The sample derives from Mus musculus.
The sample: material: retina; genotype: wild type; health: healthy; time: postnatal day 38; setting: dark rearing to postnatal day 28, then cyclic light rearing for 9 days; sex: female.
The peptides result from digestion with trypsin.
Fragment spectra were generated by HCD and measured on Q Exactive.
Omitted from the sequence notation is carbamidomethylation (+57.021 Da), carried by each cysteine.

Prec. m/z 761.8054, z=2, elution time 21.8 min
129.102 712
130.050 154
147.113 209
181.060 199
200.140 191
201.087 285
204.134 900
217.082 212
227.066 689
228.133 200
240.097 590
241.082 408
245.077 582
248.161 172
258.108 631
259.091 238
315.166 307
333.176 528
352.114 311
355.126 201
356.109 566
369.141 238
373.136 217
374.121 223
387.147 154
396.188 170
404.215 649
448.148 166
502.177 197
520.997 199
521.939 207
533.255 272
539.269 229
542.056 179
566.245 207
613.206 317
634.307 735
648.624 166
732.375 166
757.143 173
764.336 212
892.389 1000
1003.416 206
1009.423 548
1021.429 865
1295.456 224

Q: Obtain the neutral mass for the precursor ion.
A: Computed: 1521.596 Da. Method: (m/z − 1.00728) × 2.

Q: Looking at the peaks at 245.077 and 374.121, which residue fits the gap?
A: Delta = 129.044; match: glutamate (E) (residue mass 129.043).

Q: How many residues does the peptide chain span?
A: It has 13 residues.

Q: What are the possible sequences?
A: EDEQEEETEAEGK (confidence 99%)

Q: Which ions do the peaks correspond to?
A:
129.102  y1-H2O
147.113  y1
201.087  internal-EA
204.134  y2
217.082  a2
227.066  b2-H2O
240.097  internal-EQ-H2O
241.082  internal-EE-H2O
245.077  b2
258.108  internal-EQ
259.091  internal-EE
315.166  y3-H2O
333.176  y3
355.126  internal-DEQ-H2O
356.109  b3-H2O
369.141  internal-EQE-H2O
373.136  internal-DEQ
374.121  b3
387.147  internal-EQE
404.215  y4
502.177  b4
533.255  y5
566.245  y10-H2O^2
613.206  b5-H2O
634.307  y6
892.389  y8
1003.416  y9-H2O
1021.429  y9

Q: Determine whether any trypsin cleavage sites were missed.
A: Missed sites: 0.

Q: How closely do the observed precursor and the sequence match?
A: The deviation from the calculated m/z of 761.8050 is +0.5 ppm.

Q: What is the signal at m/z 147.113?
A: What appears at m/z 147.113 is y1, namely the last residue (K), charge 1+.

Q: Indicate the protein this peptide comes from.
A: Sodium/potassium/calcium exchanger 1 (Slc24a1, Q91WD8), residues 750 to 762.